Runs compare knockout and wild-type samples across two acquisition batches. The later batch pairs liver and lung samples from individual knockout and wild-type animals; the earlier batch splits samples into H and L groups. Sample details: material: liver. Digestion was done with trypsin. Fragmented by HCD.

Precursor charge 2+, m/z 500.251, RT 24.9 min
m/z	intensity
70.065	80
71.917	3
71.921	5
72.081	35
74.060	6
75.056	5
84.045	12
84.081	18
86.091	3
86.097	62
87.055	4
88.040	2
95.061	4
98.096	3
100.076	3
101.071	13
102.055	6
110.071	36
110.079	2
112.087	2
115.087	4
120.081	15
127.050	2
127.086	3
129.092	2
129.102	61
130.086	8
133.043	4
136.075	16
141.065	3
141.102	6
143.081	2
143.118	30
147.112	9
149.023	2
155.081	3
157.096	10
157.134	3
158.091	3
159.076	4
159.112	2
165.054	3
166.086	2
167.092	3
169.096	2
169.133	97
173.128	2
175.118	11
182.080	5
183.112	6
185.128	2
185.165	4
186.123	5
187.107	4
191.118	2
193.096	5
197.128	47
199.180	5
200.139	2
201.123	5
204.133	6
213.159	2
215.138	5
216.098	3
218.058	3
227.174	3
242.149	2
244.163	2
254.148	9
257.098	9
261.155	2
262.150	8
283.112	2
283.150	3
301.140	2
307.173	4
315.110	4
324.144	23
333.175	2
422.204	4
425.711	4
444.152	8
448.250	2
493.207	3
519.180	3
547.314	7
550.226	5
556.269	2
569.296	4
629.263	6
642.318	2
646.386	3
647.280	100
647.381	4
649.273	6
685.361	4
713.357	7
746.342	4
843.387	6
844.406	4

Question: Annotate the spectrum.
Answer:
mz,ion
147.112,y1 +K
204.133,y2 +G
333.175,y3 +E
493.207,y4 +C[Carbamidomethyl]
550.226,y5 +G
647.280,y6 +P
324.144,y6²⁺
746.342,y7 +V
422.204,y8²⁺ +P
157.096,b2 +GV
254.148,b3 +P
130.086,y1-NH3
186.123,y2-H2O
187.107,y2-NH3
629.263,y6-H2O
129.102,a2
315.110,int(PGC[Carbamidomethyl])
444.152,int(PGC[Carbamidomethyl]E)
70.065,imm(P)
72.081,imm(V)
84.045,imm(E-H2O)
84.081,imm(K-NH3)
102.055,imm(E)
133.043,imm(C(cam))

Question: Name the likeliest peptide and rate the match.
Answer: GVPVPGC[Carbamidomethyl]EGK, 99%

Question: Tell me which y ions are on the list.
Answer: y1, y2, y3, y4, y5, y6, y7 and y8.

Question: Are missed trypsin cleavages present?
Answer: Zero missed sites.